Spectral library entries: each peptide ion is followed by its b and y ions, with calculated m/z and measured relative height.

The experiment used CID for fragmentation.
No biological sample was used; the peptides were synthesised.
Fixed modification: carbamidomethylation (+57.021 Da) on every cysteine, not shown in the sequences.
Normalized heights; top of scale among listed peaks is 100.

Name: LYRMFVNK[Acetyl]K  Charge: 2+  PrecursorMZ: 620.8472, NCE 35
277.155 5 b2+
317.218 39 y2+
339.203 1 y5++
356.186 2 b5++
405.720 3 b6++
431.261 48 y3+
433.256 28 b3+
462.742 2 b7++
482.773 13 y7++
530.330 25 y4+
547.794 35 b8++
564.296 33 b4+
677.398 15 y5+
711.365 44 b5+
808.439 30 y6+
810.433 100 b6+
924.476 65 b7+
964.540 11 y7+
1094.582 73 b8+
1127.603 1 y8+

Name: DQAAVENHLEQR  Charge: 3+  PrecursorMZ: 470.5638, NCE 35
244.093 15 b2+
303.178 1 y2+
315.130 6 b3+
386.167 3 b4+
398.707 3 y6++
432.220 1 y3+
463.228 6 y7++
512.762 24 y8++
548.281 37 y9++
583.799 100 y10++

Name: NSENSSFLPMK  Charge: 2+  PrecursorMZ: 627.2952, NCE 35
202.082 4 b2+
278.153 5 y2+
318.183 1 y5++
331.125 25 b3+
375.206 100 y3+
405.215 1 y7++
445.168 14 b4+
462.236 4 y8++
488.290 29 y4+
526.758 16 y9++
532.200 8 b5+
570.274 24 y10++
619.232 99 b6+
635.359 12 y5+
722.391 16 y6+
766.300 8 b7+
809.423 36 y7+
879.384 40 b8+
923.466 74 y8+
976.437 3 b9+
1052.508 12 y9+
1107.478 9 b10+
1139.540 2 y10+

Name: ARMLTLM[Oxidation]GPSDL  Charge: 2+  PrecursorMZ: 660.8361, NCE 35
228.146 3 b2+
247.129 3 y2+
334.161 2 y3+
359.186 4 b3+
417.222 2 b7++
431.214 12 y4+
445.733 2 b8++
472.270 43 b4+
488.235 53 y5+
494.259 4 b9++
537.775 14 b10++
573.318 32 b5+
595.289 100 b11++
625.318 5 y11++
635.271 36 y6+
686.402 52 b6+
748.355 27 y7+
833.437 85 b7+
849.402 34 y8+
890.459 23 b8+
962.486 5 y9+
1074.543 10 b10+
1093.527 9 y10+
1189.570 4 b11+

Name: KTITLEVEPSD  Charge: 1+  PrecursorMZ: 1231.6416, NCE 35
557.366 5 b5+
686.408 10 b6+
785.477 24 b7+
914.519 100 b8+
1002.499 1 y9+
1011.572 4 b9+
1098.604 11 b10+

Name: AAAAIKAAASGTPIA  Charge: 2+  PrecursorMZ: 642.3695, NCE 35
214.119 2 b3+
285.156 7 b4+
299.190 1 b7++
300.192 46 y3+
370.227 12 b9++
398.240 29 b5+
401.239 8 y4+
413.743 1 b10++
442.253 4 b11++
443.753 3 y10++
458.261 21 y5+
492.777 4 b12++
500.295 4 y11++
526.335 18 b6+
535.814 5 y12++
541.304 16 b13++
545.293 52 y6+
571.332 9 y13++
597.372 9 b7+
597.846 100 b14++
606.851 11 y14++
616.330 42 y7+
668.409 34 b8+
687.367 2 y8+
739.446 66 b9+
758.404 18 y9+
826.478 23 b10+
883.500 10 b11+
886.499 16 y10+
984.547 92 b12+
999.583 4 y11+
1070.620 1 y12+
1081.600 1 b13+

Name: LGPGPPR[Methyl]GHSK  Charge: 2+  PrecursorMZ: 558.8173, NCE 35
234.145 4 y2+
325.187 4 b4+
345.208 1 b7++
371.204 1 y3+
396.727 8 y7++
422.240 2 b5+
425.238 1 y8++
428.225 5 y4+
442.248 3 b9++
473.764 100 y9++
485.764 11 b10++
502.275 46 y10++
519.293 1 b6+
689.409 3 b7+
695.395 4 y6+
792.448 16 y7+
849.469 6 y8+
883.490 10 b9+
946.522 2 y9+
970.522 2 b10+

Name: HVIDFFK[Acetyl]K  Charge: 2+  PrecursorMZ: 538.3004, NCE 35
237.135 32 b2+
317.218 4 y2+
350.219 4 b3+
464.287 3 y3+
465.246 13 b4+
611.355 18 y4+
612.314 6 b5+
726.382 15 y5+
759.382 4 b6+
839.466 100 y6+
929.488 9 b7+
938.535 16 y7+

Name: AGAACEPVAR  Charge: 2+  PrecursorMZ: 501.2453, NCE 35
175.119 5 y1+
200.103 21 b3+
246.156 10 y2+
271.140 26 b4+
345.224 3 y3+
366.179 14 y6++
401.697 31 y7++
431.171 24 b5+
437.216 32 y8++
442.277 75 y4+
465.727 13 y9++
560.213 29 b6+
571.320 64 y5+
657.266 2 b7+
731.350 100 y6+
756.334 10 b8+
802.388 27 y7+
827.372 7 b9+
873.425 2 y8+